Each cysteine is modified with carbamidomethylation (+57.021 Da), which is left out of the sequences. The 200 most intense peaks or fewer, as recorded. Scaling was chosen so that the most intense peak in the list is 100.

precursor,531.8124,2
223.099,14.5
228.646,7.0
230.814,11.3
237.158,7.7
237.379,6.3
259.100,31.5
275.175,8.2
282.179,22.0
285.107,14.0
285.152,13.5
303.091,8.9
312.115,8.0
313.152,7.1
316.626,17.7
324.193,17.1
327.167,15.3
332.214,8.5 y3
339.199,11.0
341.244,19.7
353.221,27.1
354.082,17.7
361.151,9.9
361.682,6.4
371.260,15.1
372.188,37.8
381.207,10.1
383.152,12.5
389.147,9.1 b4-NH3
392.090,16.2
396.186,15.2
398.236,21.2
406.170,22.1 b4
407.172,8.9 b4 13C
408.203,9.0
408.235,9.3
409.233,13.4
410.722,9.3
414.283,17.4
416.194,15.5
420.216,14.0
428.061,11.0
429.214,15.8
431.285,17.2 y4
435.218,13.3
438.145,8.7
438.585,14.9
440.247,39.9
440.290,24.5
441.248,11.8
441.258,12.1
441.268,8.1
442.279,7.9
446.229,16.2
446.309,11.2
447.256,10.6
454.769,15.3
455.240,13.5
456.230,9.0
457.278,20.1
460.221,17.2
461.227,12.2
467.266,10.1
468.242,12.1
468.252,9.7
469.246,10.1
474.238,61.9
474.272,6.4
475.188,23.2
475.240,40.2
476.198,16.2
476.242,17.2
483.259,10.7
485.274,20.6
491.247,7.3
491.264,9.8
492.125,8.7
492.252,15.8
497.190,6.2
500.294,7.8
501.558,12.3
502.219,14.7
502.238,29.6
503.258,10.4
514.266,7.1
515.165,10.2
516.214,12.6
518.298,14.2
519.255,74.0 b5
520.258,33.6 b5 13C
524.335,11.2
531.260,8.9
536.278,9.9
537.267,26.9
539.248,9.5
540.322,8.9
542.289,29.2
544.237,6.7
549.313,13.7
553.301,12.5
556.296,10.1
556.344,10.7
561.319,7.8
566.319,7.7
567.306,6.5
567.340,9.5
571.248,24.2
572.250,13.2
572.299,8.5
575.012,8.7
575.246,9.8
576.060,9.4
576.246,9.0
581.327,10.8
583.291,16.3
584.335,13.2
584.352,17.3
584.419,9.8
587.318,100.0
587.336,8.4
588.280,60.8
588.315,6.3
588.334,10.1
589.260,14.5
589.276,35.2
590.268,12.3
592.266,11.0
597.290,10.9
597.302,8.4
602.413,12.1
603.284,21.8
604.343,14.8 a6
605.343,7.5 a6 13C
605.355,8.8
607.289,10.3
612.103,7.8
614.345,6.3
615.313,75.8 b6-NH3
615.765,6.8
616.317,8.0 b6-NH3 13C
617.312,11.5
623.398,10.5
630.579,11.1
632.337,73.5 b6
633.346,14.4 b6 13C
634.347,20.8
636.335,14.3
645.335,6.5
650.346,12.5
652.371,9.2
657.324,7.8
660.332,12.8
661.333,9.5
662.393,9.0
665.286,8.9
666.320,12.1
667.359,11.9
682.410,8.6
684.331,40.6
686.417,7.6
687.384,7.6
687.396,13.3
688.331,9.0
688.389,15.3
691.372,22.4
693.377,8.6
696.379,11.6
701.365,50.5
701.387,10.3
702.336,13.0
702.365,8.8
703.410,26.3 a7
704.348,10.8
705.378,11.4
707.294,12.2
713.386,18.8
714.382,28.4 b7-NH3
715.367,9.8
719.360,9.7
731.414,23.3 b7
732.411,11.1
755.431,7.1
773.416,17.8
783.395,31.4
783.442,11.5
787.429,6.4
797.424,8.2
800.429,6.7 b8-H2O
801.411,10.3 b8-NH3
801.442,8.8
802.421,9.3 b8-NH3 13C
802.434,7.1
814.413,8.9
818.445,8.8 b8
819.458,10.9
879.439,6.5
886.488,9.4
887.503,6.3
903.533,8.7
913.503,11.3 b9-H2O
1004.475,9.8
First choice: FSGNLLVSLL
Confidence: 55%
Alternative assignments: nothing close
Observed mass: 1061.610 Da

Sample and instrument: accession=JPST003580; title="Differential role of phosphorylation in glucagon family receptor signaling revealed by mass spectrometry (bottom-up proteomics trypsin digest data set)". The sample is from Homo sapiens. Recorded for this sample: strain: FreeStyle 293-F; material: cells; treatment: glucagon (1-29); dose: 1 µM; time: 10 min. Proteins were proteolysed with trypsin.